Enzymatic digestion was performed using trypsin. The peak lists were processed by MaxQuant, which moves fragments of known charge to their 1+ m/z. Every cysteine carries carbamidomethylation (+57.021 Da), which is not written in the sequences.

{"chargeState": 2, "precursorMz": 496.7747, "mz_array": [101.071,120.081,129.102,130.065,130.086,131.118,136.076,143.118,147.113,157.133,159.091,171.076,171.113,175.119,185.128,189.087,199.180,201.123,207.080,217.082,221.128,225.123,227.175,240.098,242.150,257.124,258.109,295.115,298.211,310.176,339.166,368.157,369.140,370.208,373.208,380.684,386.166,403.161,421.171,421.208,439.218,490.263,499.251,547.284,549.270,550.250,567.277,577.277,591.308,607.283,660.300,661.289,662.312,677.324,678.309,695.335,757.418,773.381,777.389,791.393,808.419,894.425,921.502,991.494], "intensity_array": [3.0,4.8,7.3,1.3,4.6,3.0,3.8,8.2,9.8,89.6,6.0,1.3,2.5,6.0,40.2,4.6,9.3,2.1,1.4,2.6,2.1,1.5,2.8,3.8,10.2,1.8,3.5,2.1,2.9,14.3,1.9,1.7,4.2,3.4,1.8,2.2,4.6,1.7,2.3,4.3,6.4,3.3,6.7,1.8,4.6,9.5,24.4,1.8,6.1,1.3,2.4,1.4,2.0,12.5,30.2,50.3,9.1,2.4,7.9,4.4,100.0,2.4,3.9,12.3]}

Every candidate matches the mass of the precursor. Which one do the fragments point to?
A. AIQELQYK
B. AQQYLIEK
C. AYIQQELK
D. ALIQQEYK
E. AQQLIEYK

The answer is D. How many b and y ions does each candidate match? 5 for A, 2 for B, 2 for C, 9 for D and 4 for E.

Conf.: 99%
Fragment matches: 808.419 = y(6), 157.133 = a(2), 695.335 = y(5), 185.128 = b(2), 678.309 = y(5)-NH3, 567.277 = y(4), 310.176 = y(2), 677.324 = y(5)-H2O, 242.150 = internal IQ, 147.113 = y(1), 550.250 = y(4)-NH3, 199.180 = internal LI-CO, 129.102 = y(1)-H2O, 499.251 = internal IQQE, 439.218 = y(3), 386.166 = internal QQE, 549.270 = y(4)-H2O, 130.086 = y(1)-NH3, 791.393 = y(6)-NH3, 421.208 = y(3)-H2O, 921.502 = y(7), 136.076 = imm(Y), 240.098 = internal QE-H2O, 258.109 = internal QE, 370.208 = internal IQQ, 101.071 = imm(Q), 298.211 = b(3), 227.175 = internal LI, 421.171 = internal QEY, 339.166 = y(5)-H2O++, 257.124 = internal QQ, 368.157 = internal QQE-H2O, 403.161 = internal QEY-H2O